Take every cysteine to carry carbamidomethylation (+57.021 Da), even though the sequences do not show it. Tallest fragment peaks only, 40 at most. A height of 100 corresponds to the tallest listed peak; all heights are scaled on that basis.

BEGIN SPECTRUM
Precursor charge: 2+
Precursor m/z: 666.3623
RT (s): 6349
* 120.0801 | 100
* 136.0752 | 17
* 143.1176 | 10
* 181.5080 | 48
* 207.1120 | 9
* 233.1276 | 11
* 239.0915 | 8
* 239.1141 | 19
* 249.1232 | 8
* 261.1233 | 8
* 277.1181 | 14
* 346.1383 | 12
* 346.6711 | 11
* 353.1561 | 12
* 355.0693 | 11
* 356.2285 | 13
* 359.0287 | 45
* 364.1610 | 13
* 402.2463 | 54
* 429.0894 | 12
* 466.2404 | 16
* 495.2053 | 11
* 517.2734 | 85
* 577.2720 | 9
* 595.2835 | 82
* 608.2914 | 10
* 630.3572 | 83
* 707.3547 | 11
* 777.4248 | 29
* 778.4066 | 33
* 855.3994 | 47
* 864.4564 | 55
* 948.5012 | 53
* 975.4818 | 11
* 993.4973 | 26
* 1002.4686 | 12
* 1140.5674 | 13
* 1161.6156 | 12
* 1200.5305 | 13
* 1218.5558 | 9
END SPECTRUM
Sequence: GLGGVGLAVIMGCK - 99%
PTMs: only the fixed ones
Molecular formula: C57H102N16O16S2
Precursor mass error: -0.0 ppm
Explained intensity: 16%
Bond coverage: 7 of 13
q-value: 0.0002
Protein: Alcohol dehydrogenase class-3 (ADH5, P11766)
Measured neutral mass: 1330.710 Da
Specificity: one end was not made by the enzyme
Order not fixed by the main ion series: G1-L2, G3-V5, G6-L7, G12-K14
Identified fragments: 364.1610 y3; 495.2053 y4; 608.2914 y5; 707.3547 y6; 778.4066 y7; 948.5012 y9; 1161.6156 y12; 466.2404 y9-NH3++; 143.1176 a2

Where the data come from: The sample under study is from Homo sapiens. The proteins had been digested by trypsin. The data come from Orbitrap Eclipse.